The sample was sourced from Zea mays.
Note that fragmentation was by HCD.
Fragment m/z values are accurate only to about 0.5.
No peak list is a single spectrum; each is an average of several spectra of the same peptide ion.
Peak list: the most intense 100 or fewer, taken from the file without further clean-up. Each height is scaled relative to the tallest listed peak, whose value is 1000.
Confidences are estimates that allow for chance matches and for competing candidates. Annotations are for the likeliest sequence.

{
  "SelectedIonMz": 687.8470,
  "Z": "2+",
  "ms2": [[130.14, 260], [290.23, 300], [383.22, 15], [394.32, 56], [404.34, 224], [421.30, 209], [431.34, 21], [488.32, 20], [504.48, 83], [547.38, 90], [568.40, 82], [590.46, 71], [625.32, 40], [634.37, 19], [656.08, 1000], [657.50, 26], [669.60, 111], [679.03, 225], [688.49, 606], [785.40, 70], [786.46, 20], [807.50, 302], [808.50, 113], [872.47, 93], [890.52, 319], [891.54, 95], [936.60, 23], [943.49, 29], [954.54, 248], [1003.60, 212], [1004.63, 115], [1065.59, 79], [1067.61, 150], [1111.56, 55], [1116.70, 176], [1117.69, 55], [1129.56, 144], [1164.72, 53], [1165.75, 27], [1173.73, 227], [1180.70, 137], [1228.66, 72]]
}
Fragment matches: 130.14 (y1-NH3); 290.23 (b3-H2O); 404.34 (y4); 421.30 (b4); 568.40 (b5); 590.46 (y6); 625.32 (b6); 679.03 (p-H2O^2); 785.40 (b7); 786.46 (b7 isotope); 807.50 (y8); 808.50 (y8 isotope); 872.47 (b8); 936.60 (y9-H2O); 943.49 (a9); 954.54 (y9); 1067.61 (y10); 1111.56 (b11-H2O); 1129.56 (b11); 1180.70 (y11); 1228.66 (b12)
Proposed peptide: HGLIM(+15.99)GC(+57.02)SVTGVK
Conf.: confident, 99%
Modifications: oxidation on M5 and carbamidomethylation on C7
Molecular formula: C57H99N17O18S2
Calculated mass: 1373.6795 Da
Order not fixed by the main ion series: H1-G2, T10-G11